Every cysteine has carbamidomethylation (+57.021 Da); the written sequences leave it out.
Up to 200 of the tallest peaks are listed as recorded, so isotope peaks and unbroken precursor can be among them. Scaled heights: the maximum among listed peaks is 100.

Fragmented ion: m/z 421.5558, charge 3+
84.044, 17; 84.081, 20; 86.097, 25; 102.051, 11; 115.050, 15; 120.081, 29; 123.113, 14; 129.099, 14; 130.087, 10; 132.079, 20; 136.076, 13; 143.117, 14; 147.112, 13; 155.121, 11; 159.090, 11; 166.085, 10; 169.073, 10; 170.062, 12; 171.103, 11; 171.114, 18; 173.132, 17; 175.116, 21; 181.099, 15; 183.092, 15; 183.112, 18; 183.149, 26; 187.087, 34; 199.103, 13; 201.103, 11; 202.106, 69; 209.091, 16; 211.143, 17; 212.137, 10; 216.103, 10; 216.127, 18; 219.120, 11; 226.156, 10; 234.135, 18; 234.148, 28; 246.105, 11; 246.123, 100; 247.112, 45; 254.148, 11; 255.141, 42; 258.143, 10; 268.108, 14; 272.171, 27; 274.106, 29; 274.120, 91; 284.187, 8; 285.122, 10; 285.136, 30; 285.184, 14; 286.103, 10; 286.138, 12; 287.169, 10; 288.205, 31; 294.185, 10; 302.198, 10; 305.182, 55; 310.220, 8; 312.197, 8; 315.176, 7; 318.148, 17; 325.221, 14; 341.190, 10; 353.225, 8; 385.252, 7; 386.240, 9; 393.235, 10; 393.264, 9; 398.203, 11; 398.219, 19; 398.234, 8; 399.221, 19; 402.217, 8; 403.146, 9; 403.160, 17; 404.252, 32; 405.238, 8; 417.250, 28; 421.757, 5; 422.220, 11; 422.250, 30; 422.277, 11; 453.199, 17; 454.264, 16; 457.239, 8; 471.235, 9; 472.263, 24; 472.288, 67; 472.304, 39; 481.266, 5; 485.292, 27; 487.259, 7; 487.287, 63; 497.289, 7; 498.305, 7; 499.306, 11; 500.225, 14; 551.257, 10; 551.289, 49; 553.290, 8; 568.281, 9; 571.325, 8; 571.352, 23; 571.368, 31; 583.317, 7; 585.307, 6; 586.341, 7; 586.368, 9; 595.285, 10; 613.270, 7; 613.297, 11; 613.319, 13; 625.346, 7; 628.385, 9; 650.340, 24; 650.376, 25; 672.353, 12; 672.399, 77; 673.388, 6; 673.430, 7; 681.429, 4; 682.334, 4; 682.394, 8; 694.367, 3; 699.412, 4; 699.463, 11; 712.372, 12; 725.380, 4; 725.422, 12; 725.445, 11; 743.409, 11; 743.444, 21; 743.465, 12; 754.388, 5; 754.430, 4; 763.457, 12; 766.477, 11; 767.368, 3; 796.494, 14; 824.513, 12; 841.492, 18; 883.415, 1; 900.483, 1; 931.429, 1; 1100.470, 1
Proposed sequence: SWEPLVM[Oxidation]VASK
Confidence in the match: 0.99
Chemical formula: C57H91N13O17S; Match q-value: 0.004; From protein: LOC100101274 protein (cgl.2.L, Q5U4L0); Precursor neutral mass: 1261.646 Da; Residues whose order the peaks leave open: S1-W2
Peaks accounted for: a2 = 246.123, b2 = 274.120, y5-CH4SO = 487.287, y3 = 305.182, y5 = 551.289, y4 = 404.252, y2 = 234.148, imm. L/I = 86.097, y6 = 650.340, imm. K-NH3 = 84.081, y2-H2O = 216.127, imm. E-H2O = 84.044, int. M[Oxidation]VA = 318.148, b3 = 403.160, y8-CH4SO = 796.494, b4 = 500.225, y1 = 147.112, y7 = 763.457, b6 = 712.372, imm. W = 159.090, b5 = 613.297, y1-NH3 = 130.087, y3-H2O = 287.169, b5-H2O = 595.285, int. VAS = 258.143, y4-H2O = 386.240, a5 = 585.307, b6-H2O = 694.367

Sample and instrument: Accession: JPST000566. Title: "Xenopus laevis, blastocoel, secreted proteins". Species of origin: Xenopus laevis. The sample was digested using trypsin.